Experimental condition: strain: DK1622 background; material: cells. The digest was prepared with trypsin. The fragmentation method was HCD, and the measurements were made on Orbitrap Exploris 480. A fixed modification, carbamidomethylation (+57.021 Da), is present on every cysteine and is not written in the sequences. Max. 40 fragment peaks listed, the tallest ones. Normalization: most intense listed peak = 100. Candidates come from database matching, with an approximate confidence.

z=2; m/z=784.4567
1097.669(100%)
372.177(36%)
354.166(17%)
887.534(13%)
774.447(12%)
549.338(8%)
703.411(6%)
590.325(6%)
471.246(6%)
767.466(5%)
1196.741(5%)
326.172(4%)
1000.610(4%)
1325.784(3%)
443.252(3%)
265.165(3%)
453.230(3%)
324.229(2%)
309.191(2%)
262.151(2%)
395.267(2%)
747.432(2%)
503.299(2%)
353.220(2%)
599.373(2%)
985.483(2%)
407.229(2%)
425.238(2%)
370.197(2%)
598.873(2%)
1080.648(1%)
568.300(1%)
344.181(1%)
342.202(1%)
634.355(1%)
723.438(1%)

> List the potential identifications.
ELEVPIIALSQLSR
Reliability: 0.99

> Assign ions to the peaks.
262.151 y2+; 503.299 y4+; 590.325 y5+; 703.411 y6+; 774.447 y7+; 887.534 y8+; 1000.610 y9+; 1097.669 y10+; 549.338 y10++; 1196.741 y11+; 598.873 y11++; 1325.784 y12+; 372.177 b3+; 471.246 b4+; 568.300 b5+; 1080.648 y10-NH3+; 354.166 b3-H2O+; 453.230 b4-H2O+; 344.181 a3+; 443.252 a4+; 324.229 int. PII; 326.172 int. EVP; 342.202 int. LEV; 395.267 int. PIIA; 599.373 y11++ 13C

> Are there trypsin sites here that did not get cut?
Missed cleavages: none.

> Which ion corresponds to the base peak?
The annotation at m/z 1097.669 is y10+, which stands for the last 10 residues (PIIALSQLSR), charge 1+.